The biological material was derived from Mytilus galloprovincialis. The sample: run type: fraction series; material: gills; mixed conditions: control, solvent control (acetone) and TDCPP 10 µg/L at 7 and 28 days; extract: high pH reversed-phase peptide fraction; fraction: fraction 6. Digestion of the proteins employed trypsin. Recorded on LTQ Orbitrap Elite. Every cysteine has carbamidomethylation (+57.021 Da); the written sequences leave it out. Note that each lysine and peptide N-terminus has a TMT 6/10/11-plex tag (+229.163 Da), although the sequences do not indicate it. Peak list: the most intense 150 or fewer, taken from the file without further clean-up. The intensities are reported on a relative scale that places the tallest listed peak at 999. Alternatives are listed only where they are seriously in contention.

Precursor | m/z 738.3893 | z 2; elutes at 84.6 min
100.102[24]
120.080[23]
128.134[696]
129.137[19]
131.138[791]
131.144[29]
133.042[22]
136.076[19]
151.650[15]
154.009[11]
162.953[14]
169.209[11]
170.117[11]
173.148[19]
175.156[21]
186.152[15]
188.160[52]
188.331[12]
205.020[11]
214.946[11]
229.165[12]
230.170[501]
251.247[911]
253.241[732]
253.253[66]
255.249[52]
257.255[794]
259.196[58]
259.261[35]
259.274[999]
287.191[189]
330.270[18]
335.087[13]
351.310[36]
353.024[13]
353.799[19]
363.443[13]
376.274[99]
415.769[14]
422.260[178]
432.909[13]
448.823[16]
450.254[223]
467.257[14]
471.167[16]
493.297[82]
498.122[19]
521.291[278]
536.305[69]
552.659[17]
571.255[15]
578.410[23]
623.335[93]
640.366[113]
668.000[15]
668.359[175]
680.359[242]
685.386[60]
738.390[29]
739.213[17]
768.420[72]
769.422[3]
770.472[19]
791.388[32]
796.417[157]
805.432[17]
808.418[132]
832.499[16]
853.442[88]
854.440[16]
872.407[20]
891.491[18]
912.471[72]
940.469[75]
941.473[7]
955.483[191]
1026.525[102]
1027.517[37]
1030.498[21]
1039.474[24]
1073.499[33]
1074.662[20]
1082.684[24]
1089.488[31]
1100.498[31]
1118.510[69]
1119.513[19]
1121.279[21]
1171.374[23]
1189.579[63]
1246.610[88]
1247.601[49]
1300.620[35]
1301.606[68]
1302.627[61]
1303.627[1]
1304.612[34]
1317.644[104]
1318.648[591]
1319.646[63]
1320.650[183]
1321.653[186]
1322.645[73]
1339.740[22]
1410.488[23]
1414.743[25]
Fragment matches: 376.274 = y1 +K, 536.305 = y2 +C, 623.335 = y3 +S, 680.359 = y4 +G, 808.418 = y5 +Q, 955.483 = y6 +F, 1026.525 = y7 +A, 1189.579 = y8 +Y, 287.191 = b1 +G, 450.254 = b2 +Y, 521.291 = b3 +A, 668.359 = b4 +F, 796.417 = b5 +Q, 853.442 = b6 +G, 940.469 = b7 +S, 1100.498 = b8 +C, 791.388 = y5-NH3, 259.196 = a1, 422.260 = a2, 493.297 = a3, 640.366 = a4, 768.420 = a5, 912.471 = a7, 738.390 = precursor++, 120.080 = imm(F), 133.042 = imm(C(cam)), 136.076 = imm(Y), 230.170 = tag ion, 128.134 = reporter ion, 129.137 = reporter ion, 131.138 = reporter ion, 131.144 = reporter ion, 769.422 = a5 M+1, 854.440 = b6 M+1, 941.473 = b7 M+1
Candidate sequences:
1) GYAFQGSCK, 99%
PTMs: only the fixed ones
Formula: C60[13C]8H104N14[15N]2O18S
Bonds covered: 8 of 8
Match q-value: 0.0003
Residues the ladder does not order: none